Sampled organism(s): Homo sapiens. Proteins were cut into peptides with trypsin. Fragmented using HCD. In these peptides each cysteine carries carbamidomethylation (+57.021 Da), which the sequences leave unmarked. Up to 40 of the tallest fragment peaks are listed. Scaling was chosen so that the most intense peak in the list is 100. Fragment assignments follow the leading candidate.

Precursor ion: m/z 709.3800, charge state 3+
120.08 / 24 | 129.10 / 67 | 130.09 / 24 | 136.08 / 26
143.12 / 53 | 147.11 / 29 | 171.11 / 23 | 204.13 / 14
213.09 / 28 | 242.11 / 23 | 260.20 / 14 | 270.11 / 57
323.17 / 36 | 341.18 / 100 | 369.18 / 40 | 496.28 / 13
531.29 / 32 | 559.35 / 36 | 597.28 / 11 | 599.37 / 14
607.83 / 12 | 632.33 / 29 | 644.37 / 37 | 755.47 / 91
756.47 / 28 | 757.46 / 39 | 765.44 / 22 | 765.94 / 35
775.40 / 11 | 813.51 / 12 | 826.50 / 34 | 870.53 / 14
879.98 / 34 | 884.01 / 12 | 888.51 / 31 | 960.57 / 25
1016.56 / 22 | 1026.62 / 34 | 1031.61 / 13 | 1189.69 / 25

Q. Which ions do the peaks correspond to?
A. 129.10 (y1-H2O), 130.09 (y1-NH3), 136.08 (Y immonium), 143.12 (int(VA-CO)), 147.11 (y1), 171.11 (int(VA)), 213.09 (b2), 242.11 (a3), 260.20 (y2), 270.11 (b3), 341.18 (a4), 369.18 (b4), 496.28 (int(PVAVE)), 559.35 (y5), 597.28 (b6), 755.47 (y7), 765.44 (y14 2+), 765.94 (y14 2+ isotope), 775.40 (b15-H2O 2+), 826.50 (y8), 1026.62 (y10), 1189.69 (y11)

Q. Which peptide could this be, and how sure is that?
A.
1. PDGVPMPDKYSLAPVAVELK 99%

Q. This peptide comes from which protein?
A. Phosphoglycerate kinase 2 (PGK2, P07205), residues 67 to 86.